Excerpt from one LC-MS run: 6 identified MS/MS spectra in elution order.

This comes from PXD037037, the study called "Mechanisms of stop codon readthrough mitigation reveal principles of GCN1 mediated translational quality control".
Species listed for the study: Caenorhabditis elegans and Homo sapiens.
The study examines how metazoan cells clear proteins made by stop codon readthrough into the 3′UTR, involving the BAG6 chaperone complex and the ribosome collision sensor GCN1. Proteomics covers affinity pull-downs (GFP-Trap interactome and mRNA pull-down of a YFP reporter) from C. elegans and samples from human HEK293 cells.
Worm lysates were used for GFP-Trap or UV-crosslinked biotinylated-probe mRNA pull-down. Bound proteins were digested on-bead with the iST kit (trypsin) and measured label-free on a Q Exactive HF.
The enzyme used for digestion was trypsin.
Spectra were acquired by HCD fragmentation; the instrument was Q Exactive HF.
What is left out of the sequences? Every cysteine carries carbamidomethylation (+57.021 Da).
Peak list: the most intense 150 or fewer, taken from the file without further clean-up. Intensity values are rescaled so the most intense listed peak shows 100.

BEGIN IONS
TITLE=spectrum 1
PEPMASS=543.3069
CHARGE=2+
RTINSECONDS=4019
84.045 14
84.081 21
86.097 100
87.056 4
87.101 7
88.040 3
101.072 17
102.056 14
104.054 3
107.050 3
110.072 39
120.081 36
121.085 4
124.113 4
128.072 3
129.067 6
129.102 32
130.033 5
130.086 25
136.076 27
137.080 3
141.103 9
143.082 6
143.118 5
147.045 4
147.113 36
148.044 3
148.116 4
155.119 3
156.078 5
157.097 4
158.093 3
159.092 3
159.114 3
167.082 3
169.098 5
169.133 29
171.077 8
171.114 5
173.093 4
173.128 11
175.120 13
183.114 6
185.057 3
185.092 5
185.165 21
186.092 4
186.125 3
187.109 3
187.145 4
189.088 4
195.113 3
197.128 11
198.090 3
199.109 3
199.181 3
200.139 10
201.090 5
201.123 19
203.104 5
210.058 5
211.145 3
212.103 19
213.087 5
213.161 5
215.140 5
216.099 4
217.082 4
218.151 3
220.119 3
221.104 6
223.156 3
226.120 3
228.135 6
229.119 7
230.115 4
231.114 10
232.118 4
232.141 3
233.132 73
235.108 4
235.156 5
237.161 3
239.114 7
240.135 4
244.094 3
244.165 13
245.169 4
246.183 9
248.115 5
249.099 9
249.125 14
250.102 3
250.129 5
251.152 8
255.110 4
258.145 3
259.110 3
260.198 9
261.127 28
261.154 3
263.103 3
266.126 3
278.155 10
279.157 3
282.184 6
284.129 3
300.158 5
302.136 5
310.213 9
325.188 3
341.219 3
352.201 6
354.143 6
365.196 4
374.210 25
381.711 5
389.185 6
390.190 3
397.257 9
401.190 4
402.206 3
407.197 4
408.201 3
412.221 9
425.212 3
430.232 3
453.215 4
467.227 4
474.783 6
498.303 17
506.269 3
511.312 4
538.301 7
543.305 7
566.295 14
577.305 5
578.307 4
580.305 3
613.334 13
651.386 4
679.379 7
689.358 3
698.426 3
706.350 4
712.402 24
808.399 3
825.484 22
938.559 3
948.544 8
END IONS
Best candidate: M(ox)LLVDTHLK (firm)
Elemental formula: C48H84N12O14S
Share of listed intensity explained: 42%
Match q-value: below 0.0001
Organism: Caenorhabditis elegans
Peaks accounted for: [(84.081, "imm. K-NH3"), (86.097, "imm. L/I"), (87.101, "imm. L/I 13C"), (88.040, "imm. D"), (104.054, "imm. M"), (110.072, "imm. H"), (129.102, "y_1-H2O"), (130.086, "y_1-NH3"), (147.113, "y_1"), (148.116, "y_1 13C"), (197.128, "b_2-CH4SO"), (233.132, "a_2"), (260.198, "y_2"), (261.127, "b_2"), (310.213, "b_3-CH4SO"), (352.201, "internal THL"), (354.143, "internal DTH"), (374.210, "b_3"), (397.257, "y_3"), (467.227, "internal DTHL"), (498.303, "y_4"), (543.305, "precursor++"), (613.334, "y_5"), (689.358, "b_6"), (712.402, "y_6"), (808.399, "b_7-H2O"), (825.484, "y_7"), (938.559, "y_8")]

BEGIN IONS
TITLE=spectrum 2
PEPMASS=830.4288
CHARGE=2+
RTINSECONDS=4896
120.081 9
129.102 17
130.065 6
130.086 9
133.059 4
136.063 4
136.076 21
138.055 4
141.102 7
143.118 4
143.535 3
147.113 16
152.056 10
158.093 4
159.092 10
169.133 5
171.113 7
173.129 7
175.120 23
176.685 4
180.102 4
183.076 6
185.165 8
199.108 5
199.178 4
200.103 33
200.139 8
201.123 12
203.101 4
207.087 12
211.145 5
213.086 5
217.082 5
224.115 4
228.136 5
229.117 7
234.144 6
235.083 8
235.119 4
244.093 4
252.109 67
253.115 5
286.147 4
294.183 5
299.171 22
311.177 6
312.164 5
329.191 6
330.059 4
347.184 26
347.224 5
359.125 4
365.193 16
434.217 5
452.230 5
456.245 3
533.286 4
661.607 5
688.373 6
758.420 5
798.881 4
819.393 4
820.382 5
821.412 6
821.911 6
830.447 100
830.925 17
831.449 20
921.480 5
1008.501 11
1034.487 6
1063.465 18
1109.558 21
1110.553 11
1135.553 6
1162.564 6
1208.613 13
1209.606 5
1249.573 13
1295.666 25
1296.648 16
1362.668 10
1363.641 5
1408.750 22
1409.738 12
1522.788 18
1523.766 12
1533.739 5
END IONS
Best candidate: HNISVTSYATLGSPGR (firm)
Elemental formula: C71H114N22O24
Share of listed intensity explained: 41%
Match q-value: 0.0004
Organism: Caenorhabditis elegans
Peaks accounted for: [(136.076, "imm. Y"), (143.118, "internal LG-CO"), (158.093, "y_1-NH3"), (171.113, "internal LG"), (173.129, "internal IS-CO"), (175.120, "y_1"), (200.139, "internal NI-CO"), (201.123, "internal IS"), (224.115, "a_2"), (228.136, "internal NI"), (235.083, "b_2-NH3"), (252.109, "b_2"), (253.115, "b_2 13C"), (312.164, "y_3-NH3"), (329.191, "y_3"), (347.184, "b_3-H2O"), (365.193, "b_3"), (434.217, "b_4-H2O"), (452.230, "b_4"), (533.286, "b_5-H2O"), (758.420, "y_8"), (821.412, "precursor-H2O++"), (821.911, "precursor-H2O++ 13C"), (921.480, "y_9"), (1008.501, "y_10"), (1109.558, "y_11"), (1110.553, "y_11 13C"), (1208.613, "y_12"), (1295.666, "y_13"), (1408.750, "y_14"), (1522.788, "y_15")]

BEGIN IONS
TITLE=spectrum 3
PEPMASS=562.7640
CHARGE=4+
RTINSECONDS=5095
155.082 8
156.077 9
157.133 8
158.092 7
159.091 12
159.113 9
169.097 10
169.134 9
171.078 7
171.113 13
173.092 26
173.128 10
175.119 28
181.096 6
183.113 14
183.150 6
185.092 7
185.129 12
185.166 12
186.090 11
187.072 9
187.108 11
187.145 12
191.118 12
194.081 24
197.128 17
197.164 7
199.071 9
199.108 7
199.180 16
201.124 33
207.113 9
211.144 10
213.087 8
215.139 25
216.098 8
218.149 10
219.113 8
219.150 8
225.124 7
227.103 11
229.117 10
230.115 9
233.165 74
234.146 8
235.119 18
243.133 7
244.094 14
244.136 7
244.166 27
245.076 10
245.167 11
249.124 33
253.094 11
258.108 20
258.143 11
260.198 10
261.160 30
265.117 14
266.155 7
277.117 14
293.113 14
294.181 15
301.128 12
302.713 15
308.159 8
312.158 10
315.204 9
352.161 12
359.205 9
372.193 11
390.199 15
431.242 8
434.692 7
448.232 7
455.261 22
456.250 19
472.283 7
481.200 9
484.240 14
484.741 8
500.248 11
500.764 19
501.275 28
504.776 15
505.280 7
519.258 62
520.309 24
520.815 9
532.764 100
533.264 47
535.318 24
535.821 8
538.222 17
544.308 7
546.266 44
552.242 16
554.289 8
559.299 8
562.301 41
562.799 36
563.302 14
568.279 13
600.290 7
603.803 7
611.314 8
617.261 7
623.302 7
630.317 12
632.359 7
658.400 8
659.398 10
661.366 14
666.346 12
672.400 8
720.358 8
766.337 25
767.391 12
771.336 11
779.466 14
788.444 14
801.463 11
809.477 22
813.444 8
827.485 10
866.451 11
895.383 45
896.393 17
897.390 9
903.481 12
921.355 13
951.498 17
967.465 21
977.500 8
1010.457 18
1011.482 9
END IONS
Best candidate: VDHEGLDEFAAPPVHDPM(ox)QK (firm)
Elemental formula: C98H146N26O33S
Share of listed intensity explained: 27%
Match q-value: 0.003
Organism: Caenorhabditis elegans
Peaks accounted for: [(187.108, "a_2"), (258.143, "y_2-NH3"), (294.181, "internal PPV"), (352.161, "b_3"), (431.242, "internal PPVH"), (455.261, "y_4-CH4SO"), (481.200, "b_4"), (484.240, "y_8++"), (484.741, "y_8++ 13C"), (500.764, "y_9-CH4SO++"), (519.258, "y_4"), (532.764, "y_9++"), (533.264, "y_9++ 13C"), (538.222, "b_5"), (546.266, "internal PPVHD"), (568.279, "y_10++"), (603.803, "y_11++"), (617.261, "y_5-NH3"), (766.337, "b_7"), (771.336, "y_6"), (895.383, "b_8"), (896.393, "b_8 13C"), (897.390, "b_8 13C2"), (967.465, "y_8")]

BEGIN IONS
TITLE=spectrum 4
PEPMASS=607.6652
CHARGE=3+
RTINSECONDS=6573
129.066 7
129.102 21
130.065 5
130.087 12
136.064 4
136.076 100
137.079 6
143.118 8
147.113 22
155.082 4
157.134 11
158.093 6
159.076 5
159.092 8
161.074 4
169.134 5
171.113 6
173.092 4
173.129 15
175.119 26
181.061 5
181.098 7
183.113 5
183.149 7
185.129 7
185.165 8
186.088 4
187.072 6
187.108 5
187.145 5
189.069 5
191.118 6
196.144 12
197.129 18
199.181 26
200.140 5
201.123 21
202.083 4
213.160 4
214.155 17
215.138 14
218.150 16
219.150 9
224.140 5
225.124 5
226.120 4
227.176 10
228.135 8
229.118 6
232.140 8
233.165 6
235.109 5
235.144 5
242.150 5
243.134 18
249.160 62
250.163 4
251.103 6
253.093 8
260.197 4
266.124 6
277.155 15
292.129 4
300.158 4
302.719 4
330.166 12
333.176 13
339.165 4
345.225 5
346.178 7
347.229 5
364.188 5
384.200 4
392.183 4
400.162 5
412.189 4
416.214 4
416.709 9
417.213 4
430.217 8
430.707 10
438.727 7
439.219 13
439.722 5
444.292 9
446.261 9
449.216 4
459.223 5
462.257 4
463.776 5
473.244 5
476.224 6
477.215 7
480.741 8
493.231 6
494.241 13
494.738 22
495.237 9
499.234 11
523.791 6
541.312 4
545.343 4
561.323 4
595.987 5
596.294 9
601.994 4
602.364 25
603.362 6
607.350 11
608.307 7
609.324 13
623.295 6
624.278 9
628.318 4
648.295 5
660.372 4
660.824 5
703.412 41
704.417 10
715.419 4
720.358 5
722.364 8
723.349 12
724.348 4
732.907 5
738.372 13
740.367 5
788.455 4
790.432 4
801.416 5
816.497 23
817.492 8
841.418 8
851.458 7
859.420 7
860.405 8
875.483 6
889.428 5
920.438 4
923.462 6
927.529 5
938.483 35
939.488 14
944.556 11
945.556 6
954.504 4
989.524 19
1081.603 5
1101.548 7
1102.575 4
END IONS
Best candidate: QIDHFVHQLTGTVIGR (firm)
Elemental formula: C81H129N25O23
Share of listed intensity explained: 30%
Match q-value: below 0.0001
Organism: Caenorhabditis elegans
Peaks accounted for: [(158.093, "y_1-NH3"), (175.119, "y_1"), (214.155, "a_2"), (224.140, "b_2-H2O"), (225.124, "b_2-NH3"), (232.140, "y_2"), (242.150, "b_2"), (339.165, "b_3-H2O"), (345.225, "y_3"), (384.200, "internal HFV"), (400.162, "internal DHF"), (430.217, "b_7-H2O++"), (430.707, "b_7-NH3++"), (439.219, "b_7++"), (439.722, "b_7++ 13C"), (444.292, "y_4"), (463.776, "y_9-H2O++"), (476.224, "b_4-H2O"), (477.215, "b_4-NH3"), (494.241, "b_4"), (494.738, "b_8-NH3++"), (495.237, "b_8-NH3++ 13C"), (541.312, "y_10++"), (545.343, "y_5"), (601.994, "precursor-NH3+++"), (602.364, "y_6"), (603.362, "y_6 13C"), (623.295, "b_5-H2O"), (624.278, "b_5-NH3"), (703.412, "y_7"), (704.417, "y_7 13C"), (722.364, "b_6-H2O"), (723.349, "b_6-NH3"), (724.348, "b_6-NH3 13C"), (732.907, "y_13++"), (740.367, "b_6"), (790.432, "y_14++"), (816.497, "y_8"), (859.420, "b_7-H2O"), (860.405, "b_7-NH3"), (927.529, "y_9-NH3"), (944.556, "y_9"), (945.556, "y_9 13C"), (1081.603, "y_10"), (1101.548, "b_9-NH3")]
Probable co-eluting peptide: LLNSNLVDSLK (2+, m/z 608.35): y_1 147.113, b_2 227.176, y_2 260.197, y_3 347.229, y_4 462.257, y_5 561.323, y_7 788.455, y_8 875.483, y_9 989.524

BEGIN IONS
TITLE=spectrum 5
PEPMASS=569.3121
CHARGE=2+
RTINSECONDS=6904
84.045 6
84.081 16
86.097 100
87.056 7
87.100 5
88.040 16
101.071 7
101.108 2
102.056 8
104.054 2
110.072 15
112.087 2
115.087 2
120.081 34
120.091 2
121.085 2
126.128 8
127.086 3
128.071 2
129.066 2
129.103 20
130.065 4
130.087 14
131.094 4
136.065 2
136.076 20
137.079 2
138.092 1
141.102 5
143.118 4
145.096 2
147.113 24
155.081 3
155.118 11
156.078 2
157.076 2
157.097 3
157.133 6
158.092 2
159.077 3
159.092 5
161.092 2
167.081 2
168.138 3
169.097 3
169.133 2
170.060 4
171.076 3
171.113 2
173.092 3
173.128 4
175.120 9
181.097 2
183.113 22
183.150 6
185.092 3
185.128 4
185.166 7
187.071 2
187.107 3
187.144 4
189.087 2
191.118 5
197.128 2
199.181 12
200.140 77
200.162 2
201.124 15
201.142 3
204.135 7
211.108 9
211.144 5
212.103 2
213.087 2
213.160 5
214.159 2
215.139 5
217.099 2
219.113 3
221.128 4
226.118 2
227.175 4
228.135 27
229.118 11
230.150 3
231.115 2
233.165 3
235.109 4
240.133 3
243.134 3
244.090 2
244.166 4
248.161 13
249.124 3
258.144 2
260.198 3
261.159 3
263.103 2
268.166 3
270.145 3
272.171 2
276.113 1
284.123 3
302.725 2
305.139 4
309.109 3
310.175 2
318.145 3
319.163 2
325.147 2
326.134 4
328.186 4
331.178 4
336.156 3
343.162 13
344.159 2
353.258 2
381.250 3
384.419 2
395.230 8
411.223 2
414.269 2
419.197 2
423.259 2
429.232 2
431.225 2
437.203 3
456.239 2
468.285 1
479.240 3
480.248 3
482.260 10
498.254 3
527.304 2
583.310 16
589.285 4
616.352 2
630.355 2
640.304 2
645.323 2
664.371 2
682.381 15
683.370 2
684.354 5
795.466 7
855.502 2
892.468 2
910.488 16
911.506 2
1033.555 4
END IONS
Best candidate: NLDIVTSFTK (firm)
Elemental formula: C51H84N12O17
Share of listed intensity explained: 61%
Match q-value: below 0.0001
Organism: Caenorhabditis elegans
Peaks accounted for: [(84.081, "imm. K-NH3"), (86.097, "imm. L/I"), (87.056, "a_1"), (87.100, "imm. L/I 13C"), (88.040, "imm. D"), (101.108, "imm. K"), (120.081, "imm. F"), (121.085, "imm. F 13C"), (129.103, "y_1-H2O"), (130.087, "y_1-NH3"), (147.113, "y_1"), (161.092, "internal TS-CO"), (171.076, "internal TS-H2O"), (173.128, "internal VT-CO"), (183.113, "internal VT-H2O"), (185.166, "internal IV-CO"), (189.087, "internal TS"), (200.140, "a_2"), (201.124, "internal VT"), (201.142, "a_2 13C"), (211.108, "b_2-NH3"), (213.160, "internal IV"), (217.099, "internal SF-H2O"), (221.128, "internal FT-CO"), (228.135, "b_2"), (229.118, "internal LD"), (230.150, "y_2-H2O"), (231.115, "internal FT-H2O"), (235.109, "internal SF"), (248.161, "y_2"), (249.124, "internal FT"), (318.145, "internal TSF-H2O"), (325.147, "b_3-H2O"), (326.134, "b_3-NH3"), (328.186, "internal DIV"), (336.156, "internal TSF"), (343.162, "b_3"), (395.230, "y_3"), (429.232, "internal DIVT"), (437.203, "internal TSFT"), (482.260, "y_4"), (583.310, "y_5"), (664.371, "y_6-H2O"), (682.381, "y_6"), (795.466, "y_7"), (910.488, "y_8")]

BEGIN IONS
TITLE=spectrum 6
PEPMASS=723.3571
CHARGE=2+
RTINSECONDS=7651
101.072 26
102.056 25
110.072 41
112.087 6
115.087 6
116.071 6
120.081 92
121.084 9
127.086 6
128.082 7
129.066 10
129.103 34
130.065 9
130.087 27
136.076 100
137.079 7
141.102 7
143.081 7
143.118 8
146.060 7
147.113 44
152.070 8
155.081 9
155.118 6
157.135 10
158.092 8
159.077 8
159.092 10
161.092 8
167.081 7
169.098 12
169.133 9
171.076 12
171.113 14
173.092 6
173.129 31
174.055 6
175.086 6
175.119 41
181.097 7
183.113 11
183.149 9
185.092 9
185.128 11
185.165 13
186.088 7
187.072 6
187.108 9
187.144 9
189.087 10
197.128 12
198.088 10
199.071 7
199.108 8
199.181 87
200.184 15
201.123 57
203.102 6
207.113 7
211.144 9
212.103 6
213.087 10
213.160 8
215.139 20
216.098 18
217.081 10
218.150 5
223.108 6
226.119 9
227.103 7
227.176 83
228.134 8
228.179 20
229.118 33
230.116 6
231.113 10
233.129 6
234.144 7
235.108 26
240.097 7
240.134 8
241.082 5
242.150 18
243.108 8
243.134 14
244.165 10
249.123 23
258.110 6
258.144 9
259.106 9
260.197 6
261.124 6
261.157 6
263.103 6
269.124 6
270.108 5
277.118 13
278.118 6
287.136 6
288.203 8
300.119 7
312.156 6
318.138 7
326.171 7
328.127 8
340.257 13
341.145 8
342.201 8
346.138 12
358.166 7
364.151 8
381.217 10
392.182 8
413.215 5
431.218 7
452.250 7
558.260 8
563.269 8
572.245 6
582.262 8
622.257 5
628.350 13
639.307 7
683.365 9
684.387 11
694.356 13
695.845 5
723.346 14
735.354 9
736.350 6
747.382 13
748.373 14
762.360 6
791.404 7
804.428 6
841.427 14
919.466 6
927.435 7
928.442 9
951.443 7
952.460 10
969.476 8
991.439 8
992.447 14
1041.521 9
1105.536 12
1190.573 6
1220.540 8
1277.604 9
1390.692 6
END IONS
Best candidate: EFSIQFGGQAFSK (firm)
Elemental formula: C67H96N16O20
Share of listed intensity explained: 21%
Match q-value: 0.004
Organism: Caenorhabditis elegans
Peaks accounted for: [(101.072, "imm. Q"), (102.056, "a_1"), (120.081, "imm. F"), (121.084, "imm. F 13C"), (129.103, "y_1-H2O"), (130.087, "y_1-NH3"), (147.113, "y_1"), (234.144, "y_2"), (243.108, "internal GGQ"), (249.123, "a_2"), (259.106, "b_2-H2O"), (277.118, "b_2"), (346.138, "b_3-H2O"), (364.151, "b_3"), (381.217, "y_3"), (452.250, "y_4"), (694.356, "y_7"), (841.427, "y_8"), (952.460, "y_9-NH3"), (969.476, "y_9")]